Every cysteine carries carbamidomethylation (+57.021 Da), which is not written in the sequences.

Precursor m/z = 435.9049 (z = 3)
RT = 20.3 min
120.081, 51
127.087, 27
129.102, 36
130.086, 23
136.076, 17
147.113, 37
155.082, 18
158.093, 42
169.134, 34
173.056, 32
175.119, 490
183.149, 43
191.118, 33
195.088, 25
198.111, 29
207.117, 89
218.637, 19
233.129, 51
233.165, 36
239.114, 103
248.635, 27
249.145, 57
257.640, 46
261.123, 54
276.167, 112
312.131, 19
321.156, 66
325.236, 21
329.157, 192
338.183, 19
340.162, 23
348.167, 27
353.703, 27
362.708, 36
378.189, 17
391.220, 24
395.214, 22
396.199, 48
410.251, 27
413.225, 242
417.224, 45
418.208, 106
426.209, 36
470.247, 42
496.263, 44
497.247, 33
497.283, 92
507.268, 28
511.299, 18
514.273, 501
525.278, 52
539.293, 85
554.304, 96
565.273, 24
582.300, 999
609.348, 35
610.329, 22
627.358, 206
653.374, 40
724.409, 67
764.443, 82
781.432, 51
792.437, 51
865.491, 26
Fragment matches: y1 +R at 175.119, y2 +T at 276.167, y3 +H at 413.225, y3++ at 207.117, y4 +T at 514.273, y4++ at 257.640, y5 +L at 627.358, y6 +P at 724.409, y6++ at 362.708, y7 +G at 781.432, y7++ at 391.220, b1 +[+43.0058]-E at 173.056, b2 +R at 329.157, b3 +P at 426.209, b4 +V at 525.278, b5 +G at 582.300, b7 +PL at 792.437, y1-NH3 at 158.093, y3-H2O at 395.214, y3-NH3 at 396.199, y3-H2O++ at 198.111, y4-H2O at 496.263, y4-NH3 at 497.247, y4-H2O++ at 248.635, y5-H2O at 609.348, y5-NH3 at 610.329, y6-H2O++ at 353.703, b2-NH3 at 312.131, b4-H2O at 507.268, b5-NH3 at 565.273, a4 at 497.283, a5 at 554.304, a7 at 764.443, internal GP-CO at 127.087, internal GP at 155.082, internal TH at 239.114, internal THT at 340.162, internal RPVG at 410.251
Best hit: [+43.0058]-ERPVGPLTHTR - 99%
PTMs: carbamylation on the N-terminus
Formula: C55H92N20O17
Cleavages seen: 10 of 10

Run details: Species of origin: Homo sapiens. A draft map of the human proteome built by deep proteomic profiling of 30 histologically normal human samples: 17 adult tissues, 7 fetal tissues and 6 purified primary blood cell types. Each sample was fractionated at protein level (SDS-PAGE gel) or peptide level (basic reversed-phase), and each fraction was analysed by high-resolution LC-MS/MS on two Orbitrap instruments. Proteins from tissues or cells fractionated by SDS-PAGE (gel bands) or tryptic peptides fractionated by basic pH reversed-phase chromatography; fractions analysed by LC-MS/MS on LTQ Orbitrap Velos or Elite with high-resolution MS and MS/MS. Experimental condition: clinical group: histologically normal; time: adult; material: CD4+ T cells; extract: basic reversed-phase peptide fractionation; method: basic reversed-phase fractionation, LTQ Orbitrap Elite; fraction: 18. The method of fragmentation was HCD.